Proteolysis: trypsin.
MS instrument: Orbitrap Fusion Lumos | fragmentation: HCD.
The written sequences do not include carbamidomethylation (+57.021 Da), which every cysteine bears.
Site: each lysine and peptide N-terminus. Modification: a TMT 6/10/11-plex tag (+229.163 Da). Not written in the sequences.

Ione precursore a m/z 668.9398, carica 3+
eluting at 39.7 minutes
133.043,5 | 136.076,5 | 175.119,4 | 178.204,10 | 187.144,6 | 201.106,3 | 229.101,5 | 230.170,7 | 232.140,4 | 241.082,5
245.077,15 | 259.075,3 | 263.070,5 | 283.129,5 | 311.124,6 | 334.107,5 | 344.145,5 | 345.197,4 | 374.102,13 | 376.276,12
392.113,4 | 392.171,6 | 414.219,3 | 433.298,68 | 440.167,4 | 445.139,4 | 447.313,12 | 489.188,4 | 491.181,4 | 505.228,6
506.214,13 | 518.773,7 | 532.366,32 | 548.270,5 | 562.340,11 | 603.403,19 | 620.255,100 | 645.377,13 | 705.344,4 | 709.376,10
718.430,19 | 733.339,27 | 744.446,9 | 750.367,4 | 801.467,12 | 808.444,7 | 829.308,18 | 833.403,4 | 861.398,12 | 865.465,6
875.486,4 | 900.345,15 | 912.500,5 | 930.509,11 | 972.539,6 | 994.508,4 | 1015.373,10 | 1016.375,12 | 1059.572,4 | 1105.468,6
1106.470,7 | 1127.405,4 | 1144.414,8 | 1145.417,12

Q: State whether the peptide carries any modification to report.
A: No modifications to list.

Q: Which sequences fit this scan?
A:
1) DCDLQEDACYNCGR (near certain, 99%)

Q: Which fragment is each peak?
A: imm. C(cam) at 133.043 | imm. Y at 136.076 | y1 at 175.119 | cleaved tag at 230.170 | y2 at 232.140 | b1 at 345.197 | y3 at 392.171 | y4-NH3 at 489.188 | b2 at 505.228 | y4 at 506.214 | b3 at 620.255 | a4 at 705.344 | b4 at 733.339 | y6 at 829.308 | a5 at 833.403 | b5 at 861.398 | y7 at 900.345 | y8 at 1015.373 | y8 M+1 at 1016.375 | b7 at 1105.468 | b7 M+1 at 1106.470 | y9 at 1144.414

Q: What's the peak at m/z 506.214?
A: Ion y4 is the peak at m/z 506.214: the last 4 residues (NCGR), charge 1+.

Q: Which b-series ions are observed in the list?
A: b1, b2, b3, b4, b5 and b7.

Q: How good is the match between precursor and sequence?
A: Calculated m/z 668.9398 implies an error of +0.1 ppm.